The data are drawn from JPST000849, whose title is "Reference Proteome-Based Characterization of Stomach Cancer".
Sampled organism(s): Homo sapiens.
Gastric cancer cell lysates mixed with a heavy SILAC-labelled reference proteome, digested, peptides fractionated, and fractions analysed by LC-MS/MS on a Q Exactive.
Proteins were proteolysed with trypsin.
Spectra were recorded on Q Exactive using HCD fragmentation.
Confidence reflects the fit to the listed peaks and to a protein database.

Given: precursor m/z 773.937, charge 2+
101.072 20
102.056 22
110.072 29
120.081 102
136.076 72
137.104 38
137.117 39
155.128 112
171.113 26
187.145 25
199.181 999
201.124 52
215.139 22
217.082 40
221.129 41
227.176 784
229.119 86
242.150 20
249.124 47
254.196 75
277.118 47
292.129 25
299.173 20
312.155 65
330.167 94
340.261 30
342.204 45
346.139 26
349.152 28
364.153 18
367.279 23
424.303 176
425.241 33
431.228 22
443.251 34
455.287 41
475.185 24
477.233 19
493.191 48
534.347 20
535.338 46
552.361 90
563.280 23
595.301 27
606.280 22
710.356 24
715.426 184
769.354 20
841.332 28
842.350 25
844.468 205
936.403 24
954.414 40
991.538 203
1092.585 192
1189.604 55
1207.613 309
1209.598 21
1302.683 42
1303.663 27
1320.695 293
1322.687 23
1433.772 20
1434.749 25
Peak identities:
mz,ion
155.128,y1
254.196,y2
367.279,y3
424.303,y4
552.361,y5
715.426,y6
844.468,y7
991.538,y8
1092.585,y9
1207.613,y10
1320.695,y11
1433.772,y12
227.176,b2
340.261,b3
455.287,b4
137.117,y1-H2O
535.338,y5-NH3
1189.604,y10-H2O
595.301,y10-H2O²⁺
1302.683,y11-H2O
1303.663,y11-NH3
199.181,a2
171.113,int(GL)
201.124,int(LD-CO)
217.082,int(DT)
221.129,int(TF-CO)
229.119,int(LD)
249.124,int(TF)
277.118,int(FE)
292.129,int(YQ)
299.173,int(QGL)
312.155,int(LDT-H2O)
330.167,int(LDT)
342.204,int(LLD)
346.139,int(DTF-H2O)
349.152,int(YQG)
364.153,int(DTF)
443.251,int(LLDT)
477.233,int(LDTF)
493.191,int(DTFE)
101.072,Q immonium
102.056,E immonium
120.081,F immonium
136.076,Y immonium
Candidate sequences:
- LLLDTFEYQGLVK(+8) | confident
PTMs: a heavy SILAC label on K13
Chemical formula: C67[13C]6H115N13[15N]2O21
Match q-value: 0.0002
Organism: Homo sapiens
Neutral mass: 1545.859 Da
Order not fixed by the main ion series: none